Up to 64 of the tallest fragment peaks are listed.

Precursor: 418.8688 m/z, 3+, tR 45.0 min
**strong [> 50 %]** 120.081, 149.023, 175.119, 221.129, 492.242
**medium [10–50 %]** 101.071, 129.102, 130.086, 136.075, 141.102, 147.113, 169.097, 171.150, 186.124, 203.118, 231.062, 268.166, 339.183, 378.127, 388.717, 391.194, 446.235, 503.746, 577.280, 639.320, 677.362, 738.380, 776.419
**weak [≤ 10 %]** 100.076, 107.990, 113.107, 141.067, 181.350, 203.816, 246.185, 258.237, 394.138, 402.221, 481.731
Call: TFDDVK[+57.0215]TTDR
Reliability: strong, 90%
PTMs: carbamidomethylation on K6 | Error: -3.4 ppm | Share of listed intensity explained: 52% | Bonds covered: 8 of 9 | Taxon: Saccharomyces cerevisiae
What each peak is:
* 221.129 = a2
* 120.081 = imm. F
* 492.242 = y4
* 175.119 = y1
* 677.362 = y5
* 388.717 = y6^2
* 339.183 = y5^2
* 503.746 = y8^2
* 577.280 = y9^2
* 446.235 = y7^2
* 391.194 = y3
* 378.127 = internal-FDD
* 231.062 = internal-DD

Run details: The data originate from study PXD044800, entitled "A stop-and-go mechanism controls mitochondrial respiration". Taxon: Saccharomyces cerevisiae. Conditions of this sample: material: mitochondria. Protein digestion was performed with trypsin. Measurements were performed with Orbitrap Exploris 480 as the instrument.